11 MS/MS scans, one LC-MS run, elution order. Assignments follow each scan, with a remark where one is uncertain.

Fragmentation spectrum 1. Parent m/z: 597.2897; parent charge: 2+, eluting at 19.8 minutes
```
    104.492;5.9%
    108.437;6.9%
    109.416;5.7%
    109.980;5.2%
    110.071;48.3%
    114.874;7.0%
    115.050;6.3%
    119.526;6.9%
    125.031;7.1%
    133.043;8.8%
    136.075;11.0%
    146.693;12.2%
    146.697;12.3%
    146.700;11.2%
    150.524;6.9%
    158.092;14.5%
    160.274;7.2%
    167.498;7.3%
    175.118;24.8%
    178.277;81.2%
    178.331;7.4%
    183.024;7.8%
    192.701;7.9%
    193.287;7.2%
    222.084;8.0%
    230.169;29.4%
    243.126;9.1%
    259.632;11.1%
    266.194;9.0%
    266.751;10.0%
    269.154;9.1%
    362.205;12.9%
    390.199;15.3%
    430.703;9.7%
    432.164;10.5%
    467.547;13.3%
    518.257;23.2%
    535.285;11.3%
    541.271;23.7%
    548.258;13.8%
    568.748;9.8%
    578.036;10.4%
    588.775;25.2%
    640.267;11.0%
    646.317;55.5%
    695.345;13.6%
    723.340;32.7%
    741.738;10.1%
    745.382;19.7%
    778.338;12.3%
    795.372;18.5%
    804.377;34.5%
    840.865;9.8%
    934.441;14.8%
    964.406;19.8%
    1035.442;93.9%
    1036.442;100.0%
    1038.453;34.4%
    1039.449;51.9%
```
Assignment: [TMT6plex]-C[Carbamidomethyl]QQVGC[Carbamidomethyl]GR
Confidence in the match: 95%
Mods: a TMT 6/10/11-plex tag on the N-terminus, carbamidomethylation on C1 and carbamidomethylation on C6
Share of listed intensity explained: 26%
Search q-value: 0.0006
From protein: Apoptosis inhibitor of macrophage (CD5L, W8VYQ1)
Fragment matches: 646.317 b3, 804.377 y7, 230.169 tag ion, 588.775 precursor-NH3(2+), 175.118 y1, 518.257 b2, 745.382 b4, 390.199 b1, 158.092 y1-NH3, 548.258 y5, 362.205 a1, 432.164 y4-NH3, 133.043 immonium C(cam)

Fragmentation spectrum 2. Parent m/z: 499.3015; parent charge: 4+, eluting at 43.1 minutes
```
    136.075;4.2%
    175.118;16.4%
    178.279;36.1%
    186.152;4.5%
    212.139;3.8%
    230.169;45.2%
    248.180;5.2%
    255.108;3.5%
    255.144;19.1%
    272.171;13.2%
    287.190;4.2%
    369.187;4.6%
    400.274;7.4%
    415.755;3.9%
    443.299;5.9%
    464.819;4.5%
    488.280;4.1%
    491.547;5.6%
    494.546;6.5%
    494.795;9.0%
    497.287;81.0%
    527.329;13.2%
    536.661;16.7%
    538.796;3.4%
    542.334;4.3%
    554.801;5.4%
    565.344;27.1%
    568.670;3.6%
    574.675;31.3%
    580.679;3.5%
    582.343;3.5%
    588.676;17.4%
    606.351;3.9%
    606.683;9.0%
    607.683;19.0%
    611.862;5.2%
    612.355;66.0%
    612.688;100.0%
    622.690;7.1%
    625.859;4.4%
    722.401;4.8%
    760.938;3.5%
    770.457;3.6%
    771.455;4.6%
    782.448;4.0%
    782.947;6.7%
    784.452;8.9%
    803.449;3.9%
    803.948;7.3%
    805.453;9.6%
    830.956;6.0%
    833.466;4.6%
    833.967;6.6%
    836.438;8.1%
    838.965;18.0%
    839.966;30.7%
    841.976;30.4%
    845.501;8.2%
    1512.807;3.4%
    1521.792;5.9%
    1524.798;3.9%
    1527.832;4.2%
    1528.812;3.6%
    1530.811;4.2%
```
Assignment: [TMT6plex]-GLQK[TMT6plex]DYSK[TMT6plex]NPR as its M+1 isotope
Confidence in the match: 99%
Mods: a TMT 6/10/11-plex tag on the N-terminus, a TMT 6/10/11-plex tag on K4 and a TMT 6/10/11-plex tag on K8
Share of listed intensity explained: 35%
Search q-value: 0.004
Fragment matches: 497.287 y6(2+), 230.169 tag ion, 574.675 b9(3+), 255.144 y2-NH3, 536.661 b8(3+), 175.118 y1, 272.171 y2, 494.795 precursor-NH3(4+), 400.274 b2, 494.546 precursor-H2O(4+), 443.299 b4(2+), 554.801 y7(2+), 722.401 YSK[TMT6plex]N internal, 369.187 y3-NH3, 625.859 b7(2+), 287.190 b1, 136.075 immonium Y, 488.280 y6-H2O(2+), 415.755 y5(2+), 582.343 b6(2+)

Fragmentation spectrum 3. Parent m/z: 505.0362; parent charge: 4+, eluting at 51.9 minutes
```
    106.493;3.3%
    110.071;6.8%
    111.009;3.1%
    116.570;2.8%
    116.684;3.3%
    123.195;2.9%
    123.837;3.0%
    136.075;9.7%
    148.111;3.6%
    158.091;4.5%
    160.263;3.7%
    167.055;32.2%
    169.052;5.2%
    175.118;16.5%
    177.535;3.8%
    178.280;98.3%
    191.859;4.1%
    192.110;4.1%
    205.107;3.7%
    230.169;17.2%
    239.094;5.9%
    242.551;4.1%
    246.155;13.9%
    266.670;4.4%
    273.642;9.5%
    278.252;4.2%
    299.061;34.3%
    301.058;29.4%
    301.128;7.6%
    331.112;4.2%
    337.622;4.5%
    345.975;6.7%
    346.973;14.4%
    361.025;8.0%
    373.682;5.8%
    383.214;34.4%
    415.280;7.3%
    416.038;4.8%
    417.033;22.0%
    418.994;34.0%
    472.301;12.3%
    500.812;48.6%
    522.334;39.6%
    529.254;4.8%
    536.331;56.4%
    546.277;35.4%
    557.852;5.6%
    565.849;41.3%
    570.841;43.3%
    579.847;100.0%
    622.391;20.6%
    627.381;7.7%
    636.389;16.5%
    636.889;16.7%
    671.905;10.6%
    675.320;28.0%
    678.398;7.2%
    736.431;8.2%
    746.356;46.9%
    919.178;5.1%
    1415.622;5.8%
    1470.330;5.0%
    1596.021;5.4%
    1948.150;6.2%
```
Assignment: [TMT6plex]-LK[TMT6plex]EGGGASLAEYHAR
Confidence in the match: 99%
Mods: a TMT 6/10/11-plex tag on the N-terminus and a TMT 6/10/11-plex tag on K2
Share of listed intensity explained: 54%
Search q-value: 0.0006
From protein: Apolipoprotein A-I (APOA1, P02648)
Fragment matches: 579.847 b8(2+), 536.331 b7(2+), 500.812 b6(2+), 746.356 y6, 570.841 b8-H2O(2+), 546.277 y4, 383.214 y3, 675.320 y5, 230.169 tag ion, 636.889 b9(2+) isotope, 636.389 b9(2+), 175.118 y1, 246.155 y2, 472.301 b5(2+), 671.905 b10(2+), 136.075 immonium Y, 273.642 y4(2+), 736.431 b11(2+), 627.381 b9-H2O(2+), 301.128 YH internal, 415.280 b3(2+), 110.071 immonium H, 373.682 y6(2+), 529.254 y4-NH3, 158.091 y1-NH3, 192.110 y3(2+)

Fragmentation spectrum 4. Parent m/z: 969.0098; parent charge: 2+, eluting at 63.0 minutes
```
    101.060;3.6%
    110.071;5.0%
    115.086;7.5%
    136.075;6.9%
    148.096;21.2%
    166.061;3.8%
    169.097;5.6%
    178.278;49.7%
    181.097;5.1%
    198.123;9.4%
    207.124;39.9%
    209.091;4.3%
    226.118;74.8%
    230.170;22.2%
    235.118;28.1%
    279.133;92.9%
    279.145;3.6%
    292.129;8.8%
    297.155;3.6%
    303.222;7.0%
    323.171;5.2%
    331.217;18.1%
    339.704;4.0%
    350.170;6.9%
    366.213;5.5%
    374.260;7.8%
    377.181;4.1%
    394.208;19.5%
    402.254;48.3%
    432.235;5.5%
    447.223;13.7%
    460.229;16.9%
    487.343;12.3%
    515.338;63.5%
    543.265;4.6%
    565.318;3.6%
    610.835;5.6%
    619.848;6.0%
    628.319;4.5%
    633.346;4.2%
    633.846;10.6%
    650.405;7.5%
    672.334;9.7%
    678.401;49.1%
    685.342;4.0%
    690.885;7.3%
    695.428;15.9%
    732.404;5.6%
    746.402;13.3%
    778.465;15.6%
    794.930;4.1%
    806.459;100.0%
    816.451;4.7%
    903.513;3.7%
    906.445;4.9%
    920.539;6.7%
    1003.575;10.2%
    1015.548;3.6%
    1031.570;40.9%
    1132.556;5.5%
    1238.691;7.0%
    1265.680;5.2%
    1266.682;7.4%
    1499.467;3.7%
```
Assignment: [TMT6plex]-TAIYQPQPHPQPAPY
Confidence in the match: 99%
Mods: a TMT 6/10/11-plex tag on the N-terminus
Share of listed intensity explained: 78%
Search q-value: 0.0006
Fragment matches: 806.459 b5, 279.133 y2, 226.118 QP internal, 515.338 b3, 678.401 b4, 402.254 b2, 1031.570 b7, 207.124 PH-CO internal, 235.118 PH internal, 230.170 tag ion, 394.208 PQPA internal, 331.217 b1, 460.229 PQPH internal, 778.465 a5, 447.223 y4, 487.343 a3, 1003.575 a7, 672.334 y6, 198.123 QP-CO internal, 292.129 YQ internal, 374.260 a2, 650.405 a4, 1266.682 b9 isotope, 303.222 a1, 350.170 y3, 136.075 immonium Y, 169.097 PA internal, 1265.680 b9, 323.171 PQP internal, 110.071 immonium H, 906.445 y8, 628.319 PHPQPA internal, 633.346 b9(2+), 685.342 PQPHPQ internal, 903.513 b6, 297.155 QPA internal

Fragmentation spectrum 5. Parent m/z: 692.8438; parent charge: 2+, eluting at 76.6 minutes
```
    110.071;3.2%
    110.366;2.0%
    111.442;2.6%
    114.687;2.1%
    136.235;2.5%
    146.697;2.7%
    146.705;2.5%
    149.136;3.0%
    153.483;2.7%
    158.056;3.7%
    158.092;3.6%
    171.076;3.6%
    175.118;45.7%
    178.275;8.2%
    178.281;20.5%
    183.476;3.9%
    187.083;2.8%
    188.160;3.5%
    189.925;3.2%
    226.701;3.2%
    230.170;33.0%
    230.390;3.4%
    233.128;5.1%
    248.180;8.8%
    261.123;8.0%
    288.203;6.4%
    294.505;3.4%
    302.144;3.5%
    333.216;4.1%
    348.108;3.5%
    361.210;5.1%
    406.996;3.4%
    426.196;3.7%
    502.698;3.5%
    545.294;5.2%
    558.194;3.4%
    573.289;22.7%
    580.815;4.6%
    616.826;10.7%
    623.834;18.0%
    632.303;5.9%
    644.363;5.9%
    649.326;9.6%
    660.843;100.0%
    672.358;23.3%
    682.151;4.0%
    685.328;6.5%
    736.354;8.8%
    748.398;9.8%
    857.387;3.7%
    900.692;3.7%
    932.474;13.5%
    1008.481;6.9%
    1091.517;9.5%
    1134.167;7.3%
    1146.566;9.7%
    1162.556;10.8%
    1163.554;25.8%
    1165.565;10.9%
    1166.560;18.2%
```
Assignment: [TMT6plex]-M[Oxidation]MEVPYVDR
Confidence in the match: 55%
Not ruled out: [TMT6plex]-MM[Oxidation]EVPYVDR (40%)
Localization is not certain.
Fragment matches, taking the likeliest candidate: 660.843 precursor-CH4SO(2+), 175.118 y1, 230.170 tag ion, 672.358 b4-CH4SO, 573.289 b3-CH4SO, 932.474 b6-CH4SO, 748.398 y6, 1146.566 b8-CH4SO, 649.326 y5, 736.354 b4, 1008.481 y8, 632.303 y5-NH3, 158.092 y1-NH3

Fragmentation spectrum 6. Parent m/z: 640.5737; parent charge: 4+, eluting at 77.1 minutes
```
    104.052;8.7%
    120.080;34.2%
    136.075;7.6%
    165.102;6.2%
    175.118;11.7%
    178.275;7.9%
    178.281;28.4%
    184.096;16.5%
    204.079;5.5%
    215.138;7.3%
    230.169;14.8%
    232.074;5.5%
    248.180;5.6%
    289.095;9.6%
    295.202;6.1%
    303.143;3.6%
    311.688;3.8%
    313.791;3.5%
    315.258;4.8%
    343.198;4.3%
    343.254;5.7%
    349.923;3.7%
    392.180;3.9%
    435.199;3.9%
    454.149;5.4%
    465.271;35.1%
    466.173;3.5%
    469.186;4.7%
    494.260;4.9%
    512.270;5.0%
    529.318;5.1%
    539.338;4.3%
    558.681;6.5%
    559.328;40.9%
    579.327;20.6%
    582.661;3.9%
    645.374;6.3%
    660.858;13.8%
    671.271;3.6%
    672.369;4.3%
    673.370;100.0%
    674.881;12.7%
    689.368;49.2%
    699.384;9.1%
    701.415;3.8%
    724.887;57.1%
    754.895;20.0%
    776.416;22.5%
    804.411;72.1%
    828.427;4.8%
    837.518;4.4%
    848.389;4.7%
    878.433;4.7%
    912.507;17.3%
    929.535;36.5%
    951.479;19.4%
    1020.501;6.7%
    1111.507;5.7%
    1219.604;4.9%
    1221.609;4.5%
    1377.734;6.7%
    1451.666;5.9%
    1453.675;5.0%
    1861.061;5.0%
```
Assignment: [TMT6plex]-ITDNMFC[Carbamidomethyl]AGYK[Succinyl]PNEGK[TMT6plex]R
Confidence in the match: 90%
Mods: a TMT 6/10/11-plex tag on the N-terminus, carbamidomethylation on C7, succinylation on K11 and a TMT 6/10/11-plex tag on K16
Share of listed intensity explained: 73%
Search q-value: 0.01
From protein: Prothrombin (F2, A0A8C0SEK6)
Fragment matches: 673.370 b4, 804.411 b5, 724.887 y10(2+), 689.368 y9(2+), 559.328 b3, 929.535 y6, 465.271 y6(2+), 120.080 immonium F, 776.416 a5, 579.327 y7(2+), 951.479 b6, 912.507 y6-NH3, 230.169 tag ion, 660.858 y8(2+), 175.118 y1, 289.095 C[Carbamidomethyl]AG internal, 104.052 immonium M, 136.075 immonium Y, 1377.734 y9, 645.374 a4, 295.202 y3(2+), 1111.507 b7, 343.254 b1, 204.079 C[Carbamidomethyl]A-CO internal, 232.074 C[Carbamidomethyl]A internal, 315.258 a1, 878.433 y12(2+), 392.180 YK[Succinyl] internal, 701.415 y4-NH3

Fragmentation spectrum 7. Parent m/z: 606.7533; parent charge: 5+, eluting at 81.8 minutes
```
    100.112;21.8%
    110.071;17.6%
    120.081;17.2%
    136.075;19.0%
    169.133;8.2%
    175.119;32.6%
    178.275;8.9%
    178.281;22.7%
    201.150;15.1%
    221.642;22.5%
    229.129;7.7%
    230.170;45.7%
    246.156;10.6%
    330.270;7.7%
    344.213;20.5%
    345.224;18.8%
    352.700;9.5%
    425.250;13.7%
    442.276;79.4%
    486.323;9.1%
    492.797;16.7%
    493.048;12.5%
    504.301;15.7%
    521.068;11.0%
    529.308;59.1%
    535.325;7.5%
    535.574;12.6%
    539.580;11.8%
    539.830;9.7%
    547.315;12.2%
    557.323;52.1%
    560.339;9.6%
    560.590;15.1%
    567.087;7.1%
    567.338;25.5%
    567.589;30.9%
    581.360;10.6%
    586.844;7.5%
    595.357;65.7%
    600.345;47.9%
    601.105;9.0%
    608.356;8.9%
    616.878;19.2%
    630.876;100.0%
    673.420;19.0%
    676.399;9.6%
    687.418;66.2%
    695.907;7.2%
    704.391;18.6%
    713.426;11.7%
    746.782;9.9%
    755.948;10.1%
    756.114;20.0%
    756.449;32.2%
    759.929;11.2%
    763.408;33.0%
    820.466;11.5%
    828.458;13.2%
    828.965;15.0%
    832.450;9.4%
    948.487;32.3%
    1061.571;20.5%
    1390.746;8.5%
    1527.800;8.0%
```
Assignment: [TMT6plex]-NVNFQK[TMT6plex]AIHEK[TMT6plex]LGQYASPAAR
Confidence in the match: 75%
Not ruled out: other (25%)
Fragment matches: 630.876 b7(2+), 687.418 b8(2+), 595.357 b6(2+), 557.323 b3, 230.170 tag ion, 175.119 y1, 344.213 b1, 136.075 immonium Y, 704.391 b4, 110.071 immonium H, 120.081 immonium F, 504.301 b9(3+), 547.315 b10(3+), 820.466 b10(2+), 246.156 y2, 755.948 b9(2+), 676.399 a4, 832.450 b5, 229.129 y2-NH3, 586.844 b6-NH3(2+), 695.907 y11(2+)

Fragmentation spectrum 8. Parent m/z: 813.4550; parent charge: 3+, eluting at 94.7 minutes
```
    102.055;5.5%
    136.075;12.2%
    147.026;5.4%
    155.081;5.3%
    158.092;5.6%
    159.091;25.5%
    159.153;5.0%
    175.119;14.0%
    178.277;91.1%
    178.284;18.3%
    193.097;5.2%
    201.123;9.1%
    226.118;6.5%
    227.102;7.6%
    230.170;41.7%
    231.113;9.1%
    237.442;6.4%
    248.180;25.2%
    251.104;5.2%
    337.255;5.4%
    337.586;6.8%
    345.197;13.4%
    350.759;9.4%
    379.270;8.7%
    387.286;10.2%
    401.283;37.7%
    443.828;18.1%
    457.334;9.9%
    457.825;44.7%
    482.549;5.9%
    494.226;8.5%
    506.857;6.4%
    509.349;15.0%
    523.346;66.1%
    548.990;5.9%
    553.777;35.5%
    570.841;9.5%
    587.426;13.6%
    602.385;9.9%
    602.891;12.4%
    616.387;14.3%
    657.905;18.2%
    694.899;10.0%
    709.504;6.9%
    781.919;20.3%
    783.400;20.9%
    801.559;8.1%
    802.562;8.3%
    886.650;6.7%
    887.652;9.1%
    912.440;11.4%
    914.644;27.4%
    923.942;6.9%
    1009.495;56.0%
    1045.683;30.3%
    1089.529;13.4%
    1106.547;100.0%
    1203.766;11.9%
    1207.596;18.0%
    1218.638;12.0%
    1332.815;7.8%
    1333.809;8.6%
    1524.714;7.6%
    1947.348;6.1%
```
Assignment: [TMT6plex]-K[TMT6plex]ITIMWTPPESTVTGYR
Confidence in the match: 99%
Mods: a TMT 6/10/11-plex tag on the N-terminus and a TMT 6/10/11-plex tag on K1
Share of listed intensity explained: 62%
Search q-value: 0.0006
Fragment matches: 1106.547 y10, 523.346 b5(2+), 1009.495 y9, 457.825 b4(2+), 230.170 tag ion, 401.283 b3(2+), 553.777 y10(2+), 1045.683 b5, 914.644 b4, 159.091 immonium W, 783.400 y7, 657.905 b7-H2O(2+), 1207.596 y11, 616.387 b6(2+), 175.119 y1, 587.426 b1, 1089.529 y10-NH3, 136.075 immonium Y, 912.440 y8, 350.759 b2(2+), 201.123 TV internal, 1333.809 b7 isotope, 802.562 b3 isotope, 801.559 b3, 1332.815 b7, 1524.714 y13, 227.102 PE internal, 886.650 a4, 158.092 y1-NH3, 102.055 immonium E

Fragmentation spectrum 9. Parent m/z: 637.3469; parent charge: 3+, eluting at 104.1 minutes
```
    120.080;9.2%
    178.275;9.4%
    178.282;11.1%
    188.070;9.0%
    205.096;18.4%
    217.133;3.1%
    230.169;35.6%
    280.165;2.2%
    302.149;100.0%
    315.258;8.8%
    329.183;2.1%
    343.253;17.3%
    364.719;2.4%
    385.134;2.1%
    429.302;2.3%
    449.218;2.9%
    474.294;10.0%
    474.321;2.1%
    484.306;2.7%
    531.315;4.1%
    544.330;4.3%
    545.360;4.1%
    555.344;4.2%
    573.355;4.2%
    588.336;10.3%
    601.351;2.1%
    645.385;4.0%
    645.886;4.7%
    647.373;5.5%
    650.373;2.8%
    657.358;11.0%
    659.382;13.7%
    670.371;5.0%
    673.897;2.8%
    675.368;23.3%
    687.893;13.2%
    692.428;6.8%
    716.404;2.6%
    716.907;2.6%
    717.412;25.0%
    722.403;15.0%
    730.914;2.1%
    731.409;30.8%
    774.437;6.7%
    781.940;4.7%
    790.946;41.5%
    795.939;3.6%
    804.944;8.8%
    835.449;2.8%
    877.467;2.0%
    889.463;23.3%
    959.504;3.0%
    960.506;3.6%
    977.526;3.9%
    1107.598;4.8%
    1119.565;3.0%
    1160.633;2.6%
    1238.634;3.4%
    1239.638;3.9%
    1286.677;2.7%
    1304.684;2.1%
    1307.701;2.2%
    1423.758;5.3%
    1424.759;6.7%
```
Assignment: [TMT6plex]-IMGGSVDAK[TMT6plex]GSFPW
Confidence in the match: 99%
Mods: a TMT 6/10/11-plex tag on the N-terminus and a TMT 6/10/11-plex tag on K9
Share of listed intensity explained: 66%
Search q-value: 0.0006
Fragment matches: 302.149 y2, 230.169 tag ion, 731.409 b11(2+), 889.463 b7, 675.368 b5, 205.096 y1, 343.253 b1, 722.403 b11-H2O(2+), 659.382 b9(2+), 687.893 b10(2+), 657.358 b5-H2O, 588.336 b4, 474.294 b2, 120.080 immonium F, 804.944 b12(2+), 315.258 a1, 774.437 b6, 647.373 a5, 544.330 DAK[TMT6plex] internal, 573.355 AK[TMT6plex]GS internal, 531.315 b3, 795.939 b12-H2O(2+), 960.506 b8, 1119.565 y8-NH3, 449.218 y3, 650.373 b9-H2O(2+), 429.302 AK[TMT6plex] internal, 1304.684 y10-H2O, 601.351 DAK[TMT6plex]G internal

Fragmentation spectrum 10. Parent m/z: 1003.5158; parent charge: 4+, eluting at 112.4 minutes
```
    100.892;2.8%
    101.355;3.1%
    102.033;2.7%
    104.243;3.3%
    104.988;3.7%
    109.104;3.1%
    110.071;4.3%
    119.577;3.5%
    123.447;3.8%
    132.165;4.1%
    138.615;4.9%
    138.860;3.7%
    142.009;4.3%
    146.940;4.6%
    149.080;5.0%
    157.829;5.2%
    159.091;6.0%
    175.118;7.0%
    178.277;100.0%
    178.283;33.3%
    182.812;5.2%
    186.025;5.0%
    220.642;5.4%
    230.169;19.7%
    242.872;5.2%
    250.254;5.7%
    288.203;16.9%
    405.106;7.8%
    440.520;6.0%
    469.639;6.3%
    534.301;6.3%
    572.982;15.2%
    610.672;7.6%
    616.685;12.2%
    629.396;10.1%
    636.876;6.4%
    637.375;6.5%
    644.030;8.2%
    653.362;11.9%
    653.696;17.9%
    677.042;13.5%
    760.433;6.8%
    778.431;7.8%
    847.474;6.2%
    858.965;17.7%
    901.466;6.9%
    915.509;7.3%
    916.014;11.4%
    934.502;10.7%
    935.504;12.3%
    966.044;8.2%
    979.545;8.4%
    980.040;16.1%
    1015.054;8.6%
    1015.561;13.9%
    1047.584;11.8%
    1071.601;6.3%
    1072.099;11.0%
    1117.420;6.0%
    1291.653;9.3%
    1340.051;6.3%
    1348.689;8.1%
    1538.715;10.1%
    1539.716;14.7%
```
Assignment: [TMT6plex]-TNYIGHK[TMT6plex]TK[Succinyl]DLQAIC[Carbamidomethyl]GISC[Carbamidomethyl]DELSSMVLELR as its M+1 isotope
Confidence in the match: 90%
Mods: a TMT 6/10/11-plex tag on the N-terminus, a TMT 6/10/11-plex tag on K7, succinylation on K9, carbamidomethylation on C15 and carbamidomethylation on C19
Share of listed intensity explained: 53%
Fragment matches: 230.169 tag ion, 653.696 b12(3+) isotope, 858.965 b10(2+), 288.203 y2, 980.040 b12(2+) isotope, 572.982 b10(3+), 1539.716 y13 isotope, 1015.561 b13(2+) isotope, 677.042 b13(3+), 935.504 y8 isotope, 653.362 b12(3+), 1047.584 y9, 916.014 b11(2+) isotope, 1072.099 b14(2+) isotope, 934.502 y8, 629.396 y5, 1538.715 y13, 1291.653 y11, 1015.054 b13(2+), 979.545 b12(2+), 405.106 C[Carbamidomethyl]DE internal, 778.431 b5, 610.672 b11(3+), 915.509 b11(2+), 175.118 y1, 760.433 y6, 637.375 b7(2+) isotope, 636.876 b7(2+), 1071.601 b14(2+), 847.474 y7, 110.071 immonium H

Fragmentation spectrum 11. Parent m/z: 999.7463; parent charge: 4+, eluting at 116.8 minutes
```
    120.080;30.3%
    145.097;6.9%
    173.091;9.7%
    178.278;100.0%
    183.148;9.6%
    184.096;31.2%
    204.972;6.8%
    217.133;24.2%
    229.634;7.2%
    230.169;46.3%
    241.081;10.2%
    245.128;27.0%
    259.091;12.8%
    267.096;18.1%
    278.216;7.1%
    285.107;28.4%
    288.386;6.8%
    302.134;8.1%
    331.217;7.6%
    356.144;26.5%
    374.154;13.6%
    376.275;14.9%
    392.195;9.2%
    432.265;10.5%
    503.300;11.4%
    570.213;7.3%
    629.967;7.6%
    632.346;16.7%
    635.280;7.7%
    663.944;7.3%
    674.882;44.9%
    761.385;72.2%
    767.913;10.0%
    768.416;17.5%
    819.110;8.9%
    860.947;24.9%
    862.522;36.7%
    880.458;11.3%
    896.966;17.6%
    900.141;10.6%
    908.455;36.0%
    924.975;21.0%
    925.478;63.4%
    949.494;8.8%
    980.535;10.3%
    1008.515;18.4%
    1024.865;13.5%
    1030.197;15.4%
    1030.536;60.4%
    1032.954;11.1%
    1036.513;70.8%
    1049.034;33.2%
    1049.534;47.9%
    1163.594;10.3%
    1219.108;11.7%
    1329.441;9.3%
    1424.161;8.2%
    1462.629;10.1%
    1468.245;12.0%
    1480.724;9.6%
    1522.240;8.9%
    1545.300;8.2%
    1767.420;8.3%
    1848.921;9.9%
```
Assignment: [TMT6plex]-TTAEEFQPFFNEK[Succinyl]TFGAGEADC[Carbamidomethyl]GLRPLFEK[TMT6plex] as its M+1 isotope
Confidence in the match: 40%
Not ruled out: other (60%)
Fragment matches: 761.385 b5, 1036.513 b7, 925.478 y15(2+) isotope, 1049.534 y17(2+) isotope, 230.169 tag ion, 674.882 y9(2+), 862.522 y5, 908.455 b6, 1049.034 y17(2+), 120.080 immonium F, 860.947 y13(2+), 924.975 y15(2+), 1008.515 a7, 768.416 y11(2+) isotope, 632.346 b4, 376.275 y1, 503.300 b3, 880.458 a6, 432.265 b2, 767.913 y11(2+), 392.195 PFF internal, 302.134 TAE internal, 635.280 PFFNE internal, 331.217 b1

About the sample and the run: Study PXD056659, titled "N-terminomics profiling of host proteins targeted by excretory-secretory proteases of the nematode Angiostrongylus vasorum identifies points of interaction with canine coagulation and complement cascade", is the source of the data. Organisms in this study: Canis lupus familiaris and Angiostrongylus vasorum. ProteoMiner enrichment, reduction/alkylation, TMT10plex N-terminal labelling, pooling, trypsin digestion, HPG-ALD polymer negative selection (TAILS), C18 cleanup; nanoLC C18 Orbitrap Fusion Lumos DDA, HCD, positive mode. Conditions of this sample: material: serum; health: healthy; tmt channels: Angiostrongylus vasorum ESP-treated and PBS control, 5 dogs each; extract: post-polymer N-terminal peptides (TAILS). Digestion was done with trypsin. Mass spectrometer: Orbitrap Fusion Lumos. Fragmentation method: HCD.